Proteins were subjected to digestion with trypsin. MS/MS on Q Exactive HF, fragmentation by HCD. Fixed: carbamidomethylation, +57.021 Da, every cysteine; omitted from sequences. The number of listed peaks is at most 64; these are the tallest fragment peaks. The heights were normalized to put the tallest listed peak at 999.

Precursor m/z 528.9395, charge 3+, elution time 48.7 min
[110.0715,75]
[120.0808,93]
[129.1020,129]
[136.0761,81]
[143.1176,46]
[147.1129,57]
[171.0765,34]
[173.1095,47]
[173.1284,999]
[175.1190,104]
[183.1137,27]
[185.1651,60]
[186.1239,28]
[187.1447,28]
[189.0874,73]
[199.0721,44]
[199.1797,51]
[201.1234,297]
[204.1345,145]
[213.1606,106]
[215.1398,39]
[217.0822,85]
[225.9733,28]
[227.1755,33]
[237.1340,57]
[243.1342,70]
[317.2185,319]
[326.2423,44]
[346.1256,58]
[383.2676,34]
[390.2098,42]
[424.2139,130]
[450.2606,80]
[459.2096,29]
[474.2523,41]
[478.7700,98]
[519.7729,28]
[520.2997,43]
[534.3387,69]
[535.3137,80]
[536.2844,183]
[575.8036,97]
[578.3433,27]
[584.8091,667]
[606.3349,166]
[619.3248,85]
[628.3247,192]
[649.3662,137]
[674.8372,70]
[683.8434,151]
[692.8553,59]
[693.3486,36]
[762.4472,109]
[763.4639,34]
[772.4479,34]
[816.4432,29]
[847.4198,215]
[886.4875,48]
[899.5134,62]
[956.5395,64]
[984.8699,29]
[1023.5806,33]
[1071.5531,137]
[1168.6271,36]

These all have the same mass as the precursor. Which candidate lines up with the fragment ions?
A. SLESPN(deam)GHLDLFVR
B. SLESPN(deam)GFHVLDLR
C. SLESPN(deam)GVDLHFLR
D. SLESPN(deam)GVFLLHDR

A fits best. Matching the b and y ions to the spectrum gives 15 for A, 12 for B, 12 for C and 12 for D.

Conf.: confident
Peaks accounted for: H immonium = 110.0715, F immonium = 120.0808, a(2) = 173.1284, y(1) = 175.1190, b(2)-H2O = 183.1137, internal ES-CO = 189.0874, internal ES-H2O = 199.0721, b(2) = 201.1234, internal LE-CO = 215.1398, internal ES = 217.0822, internal LE = 243.1342, y(7)++ = 450.2606, y(8)++ = 478.7700, y(4) = 534.3387, y(9)++ = 536.2844, y(10)-H2O++ = 575.8036, y(10)++ = 584.8091, y(11)-H2O++ = 619.3248, y(11)++ = 628.3247, y(5) = 649.3662, y(12)-H2O++ = 683.8434, y(12)++ = 692.8553, y(6) = 762.4472, y(7) = 899.5134, y(8) = 956.5395, y(9) = 1071.5531, y(10) = 1168.6271